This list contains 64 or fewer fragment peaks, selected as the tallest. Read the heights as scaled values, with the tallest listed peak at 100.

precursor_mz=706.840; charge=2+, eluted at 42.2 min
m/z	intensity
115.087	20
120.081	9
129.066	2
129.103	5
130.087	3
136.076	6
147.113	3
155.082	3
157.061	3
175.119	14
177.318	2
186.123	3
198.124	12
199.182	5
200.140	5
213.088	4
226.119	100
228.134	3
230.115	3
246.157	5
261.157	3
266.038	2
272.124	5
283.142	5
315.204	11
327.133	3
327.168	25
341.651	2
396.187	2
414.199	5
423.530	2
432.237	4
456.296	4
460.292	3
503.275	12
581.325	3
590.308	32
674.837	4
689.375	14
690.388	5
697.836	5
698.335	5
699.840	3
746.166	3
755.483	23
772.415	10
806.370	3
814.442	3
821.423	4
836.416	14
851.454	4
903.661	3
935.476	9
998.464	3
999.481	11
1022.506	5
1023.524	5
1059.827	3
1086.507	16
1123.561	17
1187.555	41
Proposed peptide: PQTSYM(+15.99)VSAWAR (0.90)
Monoisotopic mass: 1411.6554 Da
Share of listed intensity explained: 68%
Neutral mass: 1411.665 Da
Stretches of unproven order: P1-Q2
Peak labels:
115.087	20	?
120.081	9	?
129.066	2	?
129.103	5	?
130.087	3	?
136.076	6	immonium Y
147.113	3	?
155.082	3	?
157.061	3	?
175.119	14	y1
177.318	2	?
186.123	3	?
198.124	12	a2
199.182	5	?
200.140	5	?
213.088	4	?
226.119	100	b2
228.134	3	?
230.115	3	QT internal
246.157	5	y2
261.157	3	?
266.038	2	?
272.124	5	?
283.142	5	?
315.204	11	?
327.133	3	?
327.168	25	b3
341.651	2	?
396.187	2	b4-H2O
414.199	5	b4
423.530	2	?
432.237	4	y3
456.296	4	?
460.292	3	?
503.275	12	y4
581.325	3	?
590.308	32	y5
674.837	4	precursor-CH4SO(2+)
689.375	14	y6
690.388	5	?
697.836	5	precursor-H2O(2+)
698.335	5	precursor-H2O(2+) iso1
699.840	3	?
746.166	3	?
755.483	23	?
772.415	10	y7-CH4SO
806.370	3	?
814.442	3	?
821.423	4	?
836.416	14	y7
851.454	4	?
903.661	3	?
935.476	9	y8-CH4SO
998.464	3	?
999.481	11	y8
1022.506	5	y9-CH4SO
1023.524	5	?
1059.827	3	?
1086.507	16	y9
1123.561	17	y10-CH4SO
1187.555	41	y10

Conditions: The sample is from Homo sapiens. Spectra were acquired by HCD fragmentation.